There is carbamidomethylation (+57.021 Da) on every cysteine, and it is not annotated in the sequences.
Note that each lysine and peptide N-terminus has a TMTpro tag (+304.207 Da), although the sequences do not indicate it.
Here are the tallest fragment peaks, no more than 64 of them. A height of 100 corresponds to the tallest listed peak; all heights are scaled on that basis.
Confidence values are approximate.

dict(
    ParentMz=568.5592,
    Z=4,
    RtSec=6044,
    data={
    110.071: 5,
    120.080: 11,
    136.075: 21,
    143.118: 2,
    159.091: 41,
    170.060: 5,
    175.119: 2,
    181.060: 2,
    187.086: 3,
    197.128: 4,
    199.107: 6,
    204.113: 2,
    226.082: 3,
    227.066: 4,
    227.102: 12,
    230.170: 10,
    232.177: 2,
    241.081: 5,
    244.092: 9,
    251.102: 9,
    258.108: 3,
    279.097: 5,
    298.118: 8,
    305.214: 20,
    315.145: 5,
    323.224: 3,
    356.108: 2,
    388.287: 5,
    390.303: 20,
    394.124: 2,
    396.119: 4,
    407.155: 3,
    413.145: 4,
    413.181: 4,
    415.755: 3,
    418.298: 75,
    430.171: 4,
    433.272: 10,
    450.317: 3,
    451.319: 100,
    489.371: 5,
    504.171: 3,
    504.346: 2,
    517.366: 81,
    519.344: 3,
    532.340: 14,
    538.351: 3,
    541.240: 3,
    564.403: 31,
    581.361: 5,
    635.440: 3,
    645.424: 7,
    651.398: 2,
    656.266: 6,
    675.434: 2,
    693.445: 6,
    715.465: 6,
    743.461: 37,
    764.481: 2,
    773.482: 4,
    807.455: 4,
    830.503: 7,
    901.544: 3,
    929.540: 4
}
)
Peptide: IVPEWQDYDQEIK (0.99)
Modified residues: only the fixed ones | Formula: C92[13C]14H161N19[15N]4O31 | Calculated monoisotopic mass: 2270.2080 Da | Mass error: -0.1 ppm | Matched intensity: 77% | Cleavages seen: 7 of 12 | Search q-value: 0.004 | Source protein: UDP-glucose:glycoprotein glucosyltransferase 1 (Uggt1, Q6P5E4) | Location: 1509-1521 | Observed mass: 2270.208 Da
Fragment matches: 136.075 is imm. Y, 159.091 is imm. W, 197.128 is internal-VP, 199.107 is internal-PE-CO, 227.102 is internal-PE, 244.092 is internal-QD, 251.102 is internal-DY-CO, 258.108 is internal-QE, 279.097 is internal-DY, 305.214 is cleaved tag, 315.145 is internal-WQ, 390.303 is a1, 394.124 is internal-DYD, 407.155 is internal-QDY, 413.181 is internal-PEW, 418.298 is b1, 430.171 is internal-WQD, 451.319 is y1, 489.371 is a2, 517.366 is b2, 541.240 is internal-PEWQ, 564.403 is y2, 656.266 is internal-PEWQD, 675.434 is y3-H2O, 693.445 is y3, 715.465 is a4, 743.461 is b4, 901.544 is a5, 929.540 is b5

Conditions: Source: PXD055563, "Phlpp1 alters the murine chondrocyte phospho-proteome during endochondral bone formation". Taxonomy: Mus musculus. Sample conditions: material: chondrocytes; extract: total protein (unenriched); fraction: 12. Digestion was done with trypsin. Measurements were performed with Orbitrap Fusion Lumos as the instrument.